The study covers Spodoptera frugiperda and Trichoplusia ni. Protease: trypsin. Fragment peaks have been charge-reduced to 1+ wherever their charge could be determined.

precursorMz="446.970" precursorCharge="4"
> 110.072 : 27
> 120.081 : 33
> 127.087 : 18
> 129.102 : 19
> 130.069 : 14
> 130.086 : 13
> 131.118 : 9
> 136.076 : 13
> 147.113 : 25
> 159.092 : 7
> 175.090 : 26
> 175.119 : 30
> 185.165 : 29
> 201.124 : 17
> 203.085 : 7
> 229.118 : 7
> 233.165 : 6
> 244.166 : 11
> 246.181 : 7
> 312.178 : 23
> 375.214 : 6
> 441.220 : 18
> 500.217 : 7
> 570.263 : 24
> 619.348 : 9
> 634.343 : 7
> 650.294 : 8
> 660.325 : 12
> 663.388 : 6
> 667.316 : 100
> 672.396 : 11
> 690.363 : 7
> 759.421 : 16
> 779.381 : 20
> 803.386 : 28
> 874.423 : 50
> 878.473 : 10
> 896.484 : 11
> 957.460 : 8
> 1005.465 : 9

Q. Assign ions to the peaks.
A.
y5: 667.32
imm. F: 120.08
y1: 175.12
imm. H: 110.07
a2: 175.09
y4: 570.26
y2: 312.18
y3: 441.22
int DL-CO: 201.12
b6: 660.33
b9: 1005.47
y5-NH3: 650.29
b2: 203.09
int PGMVD: 500.22
int DL: 229.12
int AFR: 375.21

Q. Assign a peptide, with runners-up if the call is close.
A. MAFRPGMVDLPEEHR (99%)

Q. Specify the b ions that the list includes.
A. b2, b6 and b9.

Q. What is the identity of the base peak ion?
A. That's y5 at m/z 667.316, in other words the last 5 residues (PEEHR), charge 1+.

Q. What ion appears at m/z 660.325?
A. m/z 660.325 is b6: the first 6 residues (MAFRPG), charge 1+.

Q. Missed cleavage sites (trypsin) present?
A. No site was missed.